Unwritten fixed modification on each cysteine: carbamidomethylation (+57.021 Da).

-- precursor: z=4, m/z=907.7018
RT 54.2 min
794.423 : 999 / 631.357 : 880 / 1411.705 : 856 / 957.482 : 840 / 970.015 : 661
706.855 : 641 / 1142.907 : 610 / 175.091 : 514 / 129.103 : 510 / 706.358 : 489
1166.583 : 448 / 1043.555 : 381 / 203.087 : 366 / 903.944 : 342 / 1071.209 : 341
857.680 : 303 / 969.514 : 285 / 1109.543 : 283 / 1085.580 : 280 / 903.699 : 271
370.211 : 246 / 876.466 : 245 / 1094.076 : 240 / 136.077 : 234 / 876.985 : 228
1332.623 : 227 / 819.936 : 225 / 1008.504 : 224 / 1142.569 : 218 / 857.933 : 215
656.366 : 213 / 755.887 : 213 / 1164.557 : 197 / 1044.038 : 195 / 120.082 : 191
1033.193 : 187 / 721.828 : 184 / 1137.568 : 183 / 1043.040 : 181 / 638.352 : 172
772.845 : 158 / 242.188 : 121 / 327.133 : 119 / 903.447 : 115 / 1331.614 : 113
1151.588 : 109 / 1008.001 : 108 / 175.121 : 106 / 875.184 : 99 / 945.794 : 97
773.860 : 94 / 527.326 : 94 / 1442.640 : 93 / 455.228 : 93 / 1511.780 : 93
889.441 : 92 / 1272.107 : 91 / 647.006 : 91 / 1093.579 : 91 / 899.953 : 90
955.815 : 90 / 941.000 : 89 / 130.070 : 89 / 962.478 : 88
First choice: MASQNSFRIEYDTFGELKVPNDKYYGAQTVR [99%]
Formula: C161H243N43O51S | Calculated monoisotopic mass: 3626.7464 Da | Protein: Fumarate hydratase, mitochondrial (FH, P07954)
Assigned peaks:
794.423,y7
631.357,y6
1411.705,y12
957.482,y8
706.855,y12(2+) 13C
1142.907,y29(3+) 13C
175.091,a2
706.358,y12(2+)
203.087,b2
903.944,p-NH3(4+) 13C2
969.514,y17(2+)
1085.580,y9
903.699,p-NH3(4+) 13C
876.466,y15(2+)
136.077,imm. Y
819.936,y14(2+)
1142.569,y29(3+)
755.887,y13(2+)
1164.557,b10
120.082,imm. F
721.828,b12(2+)
1043.040,y18(2+)
242.188,int. LK
327.133,int. PND
903.447,p-NH3(4+)
175.121,y1
1442.640,b12
455.228,int. PNDK
1272.107,b22(2+)
1093.579,y19(2+)
941.000,y16(2+)

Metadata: The biological source of the sample is Homo sapiens. Digestion protease: trypsin. The experiment used HCD for fragmentation.